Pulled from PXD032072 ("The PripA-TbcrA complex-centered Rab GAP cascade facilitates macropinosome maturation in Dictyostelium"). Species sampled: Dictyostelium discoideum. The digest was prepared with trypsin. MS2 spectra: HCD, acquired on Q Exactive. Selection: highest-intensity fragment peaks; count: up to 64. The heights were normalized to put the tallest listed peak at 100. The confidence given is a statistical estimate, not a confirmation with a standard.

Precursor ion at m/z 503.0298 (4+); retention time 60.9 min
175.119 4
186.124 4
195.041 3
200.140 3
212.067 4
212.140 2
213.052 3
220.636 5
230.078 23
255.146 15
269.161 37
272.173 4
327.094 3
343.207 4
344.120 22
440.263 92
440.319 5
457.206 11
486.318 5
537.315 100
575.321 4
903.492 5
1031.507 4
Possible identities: {"DNNLLGKFELTNIPPAPR": "99%"}
Calculated mass: 2008.0742 Da | Error: +7.9 ppm | Cleavages seen: 8 of 17 | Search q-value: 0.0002 | Protein's organism: Dictyostelium discoideum | Precursor neutral mass: 2008.090 Da | Order not shown by the fragments: D1-N2, L5-I13
Fragment assignments: y1 175.119, internal GK 186.124, b2-H2O 212.067, b2-NH3 213.052, y4²⁺ 220.636, b2 230.078, y2-NH3 255.146, y5²⁺ 269.161, y2 272.173, b3-NH3 327.094, y3 343.207, b3 344.120, y4 440.263, b4 457.206, y5 537.315